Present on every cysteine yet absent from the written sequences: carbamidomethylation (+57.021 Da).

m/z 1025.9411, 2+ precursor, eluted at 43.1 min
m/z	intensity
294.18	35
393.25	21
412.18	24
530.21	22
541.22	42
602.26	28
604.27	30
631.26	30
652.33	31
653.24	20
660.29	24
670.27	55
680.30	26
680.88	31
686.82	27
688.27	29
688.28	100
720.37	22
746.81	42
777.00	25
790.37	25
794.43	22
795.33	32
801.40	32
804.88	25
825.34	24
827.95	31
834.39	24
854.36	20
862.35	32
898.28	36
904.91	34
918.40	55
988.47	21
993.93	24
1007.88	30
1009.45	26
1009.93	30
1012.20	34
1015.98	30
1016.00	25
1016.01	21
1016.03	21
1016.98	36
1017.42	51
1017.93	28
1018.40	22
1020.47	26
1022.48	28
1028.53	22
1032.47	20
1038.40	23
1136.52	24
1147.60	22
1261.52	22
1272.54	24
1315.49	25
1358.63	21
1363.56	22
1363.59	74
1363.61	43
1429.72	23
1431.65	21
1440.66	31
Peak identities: 541.22 [b_5-H2O], 670.27 [b_6-H2O], 688.28 [b_6], 746.81 [y_12^2], 795.33 [y_13-NH3^2], 834.39 [y_7], 1017.42 [prec-NH3^2], 1020.47 [y_8], 1315.49 [b_11-NH3], 1363.59 [y_11]
Top candidate: ESIDNEPMDWDNTEISR (90%)
Mods: none
Theoretical neutral mass: 2049.8586 Da
Precursor error: +4.4 ppm
Bonds covered: 4 of 16
Protein: Uncharacterized protein (NEF87_003770, A0ABY6HVD5)
Location: 189-205
Neutral mass: 2049.868 Da

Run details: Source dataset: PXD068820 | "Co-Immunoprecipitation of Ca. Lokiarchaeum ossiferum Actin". The sample derives from Candidatus Lokiarchaeum ossiferum. Recorded for this sample: material: formaldehyde-crosslinked cell lysate; treatment: anti-Lokiactin antibody pull-down; extract: immunoprecipitation, on-bead digest. Digestion of the proteins employed trypsin. Instrument used: timsTOF HT.